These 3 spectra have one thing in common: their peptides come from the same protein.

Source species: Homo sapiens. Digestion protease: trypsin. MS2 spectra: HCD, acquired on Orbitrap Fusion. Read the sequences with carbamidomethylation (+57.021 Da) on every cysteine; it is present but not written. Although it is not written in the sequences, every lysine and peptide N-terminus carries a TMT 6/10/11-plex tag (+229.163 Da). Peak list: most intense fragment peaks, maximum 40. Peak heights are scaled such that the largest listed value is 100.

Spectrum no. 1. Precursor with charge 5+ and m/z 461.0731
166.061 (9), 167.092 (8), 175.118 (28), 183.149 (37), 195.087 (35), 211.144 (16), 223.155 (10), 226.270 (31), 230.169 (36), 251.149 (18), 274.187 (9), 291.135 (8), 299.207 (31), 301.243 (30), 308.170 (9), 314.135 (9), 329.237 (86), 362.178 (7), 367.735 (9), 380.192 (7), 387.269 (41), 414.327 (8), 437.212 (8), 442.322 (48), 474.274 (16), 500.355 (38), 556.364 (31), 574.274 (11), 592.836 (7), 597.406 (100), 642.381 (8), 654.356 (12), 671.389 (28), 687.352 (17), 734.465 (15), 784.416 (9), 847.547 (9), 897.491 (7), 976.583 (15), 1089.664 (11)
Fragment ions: 175.12 is y(1), 274.19 is y(2), 387.27 is y(3), 500.36 is y(4), 597.41 is y(5), 299.21 is y(5)++, 734.47 is y(6), 367.74 is y(6)++, 847.55 is y(7), 976.58 is y(8), 1089.66 is y(9), 642.38 is y(11)++, 474.27 is y(12)+++, 329.24 is b(1), 442.32 is b(2), 556.36 is b(3), 671.39 is b(4), 654.36 is b(4)-NH3, 301.24 is a(1), 414.33 is a(2), 167.09 is int(HG-CO), 183.15 is int(PI-CO), 195.09 is int(HG), 211.14 is int(PI), 223.16 is int(IH-CO), 251.15 is int(IH), 308.17 is int(IHG), 362.18 is int(HIE-H2O), 380.19 is int(HIE), 437.21 is int(GHIE), 230.17 is whole tag
Candidate sequences:
1. VINDPIHGHIELHPLLVR [0.99]

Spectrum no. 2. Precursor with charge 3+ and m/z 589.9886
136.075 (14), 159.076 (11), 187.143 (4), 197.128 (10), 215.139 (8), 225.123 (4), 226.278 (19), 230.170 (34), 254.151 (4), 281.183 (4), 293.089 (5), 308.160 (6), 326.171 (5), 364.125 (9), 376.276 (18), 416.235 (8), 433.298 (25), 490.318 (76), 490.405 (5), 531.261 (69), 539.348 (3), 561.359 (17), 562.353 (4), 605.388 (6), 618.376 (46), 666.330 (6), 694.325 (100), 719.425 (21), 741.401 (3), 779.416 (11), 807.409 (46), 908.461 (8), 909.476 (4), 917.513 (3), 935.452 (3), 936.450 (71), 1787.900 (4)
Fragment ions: 376.28 is y(1), 433.30 is y(2), 490.32 is y(3), 561.36 is y(4), 281.18 is y(4)++, 618.38 is y(5), 719.43 is y(6), 416.24 is b(2), 531.26 is b(3), 694.33 is b(4), 807.41 is b(5), 936.45 is b(6), 666.33 is a(4), 779.42 is a(5), 908.46 is a(6), 159.08 is int(TG), 187.14 is int(IT-CO), 197.13 is int(IT-H2O), 215.14 is int(IT), 136.08 is imm. Y, 230.17 is whole tag
Candidate sequences:
1. ADDYIEITGAGGK [0.99]

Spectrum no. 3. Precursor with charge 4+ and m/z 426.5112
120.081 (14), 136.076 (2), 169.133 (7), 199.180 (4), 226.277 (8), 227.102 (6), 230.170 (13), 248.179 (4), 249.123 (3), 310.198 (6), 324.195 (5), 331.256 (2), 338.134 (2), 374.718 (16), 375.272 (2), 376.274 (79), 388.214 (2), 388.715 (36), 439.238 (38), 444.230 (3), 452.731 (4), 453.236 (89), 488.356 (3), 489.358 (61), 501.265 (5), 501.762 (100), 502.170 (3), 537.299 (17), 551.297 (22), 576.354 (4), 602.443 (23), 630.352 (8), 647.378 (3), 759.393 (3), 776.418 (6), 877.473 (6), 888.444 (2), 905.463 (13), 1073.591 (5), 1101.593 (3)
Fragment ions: 376.27 is y(1), 489.36 is y(2), 602.44 is y(3), 647.38 is b(4), 324.20 is b(4)++, 776.42 is b(5), 388.72 is b(5)++, 905.46 is b(6), 453.24 is b(6)++, 501.76 is b(7)++, 1101.59 is b(8), 551.30 is b(8)++, 630.35 is b(4)-NH3, 759.39 is b(5)-NH3, 888.44 is b(6)-NH3, 444.23 is b(6)-H2O++, 877.47 is a(6), 1073.59 is a(8), 227.10 is int(EP), 120.08 is imm. F, 230.17 is whole tag
Candidate sequences:
1. RGGFEEPVLLK [0.99]

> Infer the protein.
Deoxynucleoside triphosphate triphosphohydrolase SAMHD1 (SAMHD1, Q9Y3Z3).

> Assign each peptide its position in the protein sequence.
RGGFEEPVLLK (56-66), VINDPIHGHIELHPLLVR (117-134), ADDYIEITGAGGK (393-405).

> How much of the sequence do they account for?
Covered: 42 of 626 residues = 7%.